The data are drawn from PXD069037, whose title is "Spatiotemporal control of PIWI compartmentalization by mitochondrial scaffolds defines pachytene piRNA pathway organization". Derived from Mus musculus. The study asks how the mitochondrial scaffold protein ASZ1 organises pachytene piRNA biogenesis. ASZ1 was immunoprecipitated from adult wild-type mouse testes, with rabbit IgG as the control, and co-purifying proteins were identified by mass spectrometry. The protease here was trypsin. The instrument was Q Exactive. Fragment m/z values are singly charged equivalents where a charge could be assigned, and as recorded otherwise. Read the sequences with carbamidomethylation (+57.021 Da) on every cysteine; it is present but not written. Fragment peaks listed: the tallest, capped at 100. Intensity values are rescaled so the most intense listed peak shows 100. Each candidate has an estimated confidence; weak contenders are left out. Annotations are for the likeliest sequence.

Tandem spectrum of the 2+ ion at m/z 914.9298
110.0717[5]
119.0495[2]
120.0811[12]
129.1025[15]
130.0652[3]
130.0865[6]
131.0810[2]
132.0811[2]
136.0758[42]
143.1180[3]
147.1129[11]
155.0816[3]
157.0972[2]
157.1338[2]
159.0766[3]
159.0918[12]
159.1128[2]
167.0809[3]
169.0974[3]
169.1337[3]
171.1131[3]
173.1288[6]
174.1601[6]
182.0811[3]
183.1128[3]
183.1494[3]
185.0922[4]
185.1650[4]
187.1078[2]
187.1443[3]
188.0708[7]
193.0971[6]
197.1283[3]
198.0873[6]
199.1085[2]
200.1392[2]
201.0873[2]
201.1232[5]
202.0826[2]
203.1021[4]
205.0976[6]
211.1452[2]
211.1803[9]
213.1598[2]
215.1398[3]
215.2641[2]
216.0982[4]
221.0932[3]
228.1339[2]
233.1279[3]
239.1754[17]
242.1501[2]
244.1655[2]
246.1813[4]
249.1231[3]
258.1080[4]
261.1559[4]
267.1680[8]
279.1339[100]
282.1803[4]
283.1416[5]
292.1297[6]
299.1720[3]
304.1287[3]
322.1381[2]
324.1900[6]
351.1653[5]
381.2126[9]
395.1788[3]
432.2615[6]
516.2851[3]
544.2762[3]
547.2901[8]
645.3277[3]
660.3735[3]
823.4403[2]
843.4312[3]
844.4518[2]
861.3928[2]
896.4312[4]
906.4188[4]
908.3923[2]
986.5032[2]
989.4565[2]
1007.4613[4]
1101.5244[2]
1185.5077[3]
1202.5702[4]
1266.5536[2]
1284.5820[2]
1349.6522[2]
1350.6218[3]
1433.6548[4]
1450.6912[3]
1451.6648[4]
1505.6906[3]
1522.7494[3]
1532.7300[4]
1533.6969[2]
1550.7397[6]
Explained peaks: 147.1129: y1 +K, 246.1813: y2 +V, 432.2615: y3 +W, 547.2901: y4 +N(+0.98), 660.3735: y5 +I, 823.4403: y6 +Y, 986.5032: y7 +Y, 1101.5244: y8 +D, 1202.5702: y9 +T, 1349.6522: y10 +F, 1450.6912: y11 +T, 159.0766: b2 +AS, 216.0982: b3 +G, 129.1025: y1-H2O, 130.0865: y1-NH3, 1433.6548: y11-NH3, 198.0873: b3-H2O, 131.0810: a2, 906.4188: p-NH3 2+, 304.1287: int GYT-H2O, 322.1381: int GYT, 120.0811: F immonium, 136.0758: Y immonium, 159.0918: W immonium
Leading candidate: ASGYTFTDYYIN(+0.98)WVK (90%)
Modifications: deamidation on N12
Precursor mass error: +5.2 ppm
Matched intensity: 30%
Cleavages seen: 13 of 14
Measured neutral mass: 1827.845 Da